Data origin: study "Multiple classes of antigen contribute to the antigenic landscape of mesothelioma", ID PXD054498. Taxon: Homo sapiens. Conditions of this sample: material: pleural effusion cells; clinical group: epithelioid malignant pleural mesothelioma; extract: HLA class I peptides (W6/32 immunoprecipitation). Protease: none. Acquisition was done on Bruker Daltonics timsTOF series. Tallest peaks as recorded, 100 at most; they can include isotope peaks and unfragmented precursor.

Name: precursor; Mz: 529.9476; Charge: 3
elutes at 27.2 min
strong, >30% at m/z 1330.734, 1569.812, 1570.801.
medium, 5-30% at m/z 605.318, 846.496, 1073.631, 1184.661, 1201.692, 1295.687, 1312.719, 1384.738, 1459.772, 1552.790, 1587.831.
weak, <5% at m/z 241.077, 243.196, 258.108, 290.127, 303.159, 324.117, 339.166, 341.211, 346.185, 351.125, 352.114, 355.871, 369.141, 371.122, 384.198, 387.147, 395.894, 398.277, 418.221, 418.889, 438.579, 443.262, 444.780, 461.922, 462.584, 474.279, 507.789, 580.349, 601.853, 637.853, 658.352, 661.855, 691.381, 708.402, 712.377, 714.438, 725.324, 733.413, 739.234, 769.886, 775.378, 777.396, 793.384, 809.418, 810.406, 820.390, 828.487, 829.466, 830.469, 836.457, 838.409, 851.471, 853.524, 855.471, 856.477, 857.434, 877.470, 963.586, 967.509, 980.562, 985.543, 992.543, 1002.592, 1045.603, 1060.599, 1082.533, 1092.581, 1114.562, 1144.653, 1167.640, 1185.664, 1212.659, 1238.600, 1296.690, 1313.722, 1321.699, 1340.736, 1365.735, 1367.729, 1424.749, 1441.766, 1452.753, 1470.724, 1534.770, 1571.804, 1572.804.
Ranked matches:
  QEEQARLKMRLW: almost certain, 99%
Precursor error: -8.9 ppm; Matched intensity: 40%; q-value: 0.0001; From protein: Interferon-induced 35 kDa protein (IFI35, P80217); Position in protein: 13-24; Protein's organism: Homo sapiens; Measured neutral mass: 1586.821 Da; Residues the ladder does not order: R10-W12
Peak annotations: 1330.734 = y10; 1459.772 = y11; 1073.631 = y8; 1201.692 = y9; 605.318 = y4; 1312.719 = y10-H2O; 1587.831 = prec; 846.496 = y6; 1184.661 = y9-NH3; 733.413 = y5; 1313.722 = y10-H2O M+1; 1002.592 = y7; 1441.766 = y11-H2O; 1185.664 = y9-NH3 M+1; 1365.735 = b11-H2O; 241.077 = b2-NH3; 387.147 = b3; 369.141 = b3-H2O; 474.279 = y3; 258.108 = b2; 829.466 = y6-NH3; 303.159 = y4++; 1114.562 = b9; 830.469 = y6-NH3 M+1